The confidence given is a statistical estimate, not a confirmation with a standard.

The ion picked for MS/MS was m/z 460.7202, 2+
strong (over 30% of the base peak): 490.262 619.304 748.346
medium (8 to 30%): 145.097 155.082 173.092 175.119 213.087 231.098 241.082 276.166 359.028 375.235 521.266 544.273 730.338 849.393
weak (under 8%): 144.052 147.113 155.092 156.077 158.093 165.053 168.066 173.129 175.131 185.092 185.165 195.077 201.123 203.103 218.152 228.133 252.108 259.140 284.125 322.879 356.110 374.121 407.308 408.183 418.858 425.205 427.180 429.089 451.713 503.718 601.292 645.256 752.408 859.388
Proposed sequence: ATEEDVTR
How sure: confident, 99%
Mods: none; Theoretical neutral mass: 919.4247 Da; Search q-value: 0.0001; Taxon: Homo sapiens; Observed mass: 919.426 Da; Cleavage: one end was not made by the enzyme; Order not fixed by the main ion series: none
Annotated peaks: a2 (145.097), b2-H2O (155.082), y1-NH3 (158.093), b2 (173.092), internal VT-CO (173.129), y1 (175.119), internal VT (201.123), internal TE-CO (203.103), internal TE-H2O (213.087), internal TE (231.098), y2-NH3 (259.140), y2 (276.166), b3-H2O (284.125), internal EED-H2O (356.110), internal EED (374.121), y3 (375.235), y7++ (425.205), p-H2O++ (451.713), y4 (490.262), y5-H2O (601.292), y5 (619.304), y6-H2O (730.338), y6 (748.346), y7 (849.393)

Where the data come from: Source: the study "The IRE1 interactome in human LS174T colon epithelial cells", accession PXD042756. The sample originates from Homo sapiens. Doxycycline-induced IRE1-FLAG pulldown with anti-FLAG on streptavidin beads, on-bead trypsin digestion, Q Exactive Orbitrap LC-MS, label-free quantification. Digestion protease: trypsin. Acquisition was done on Q Exactive. Fragment peaks have been charge-reduced to 1+ wherever their charge could be determined.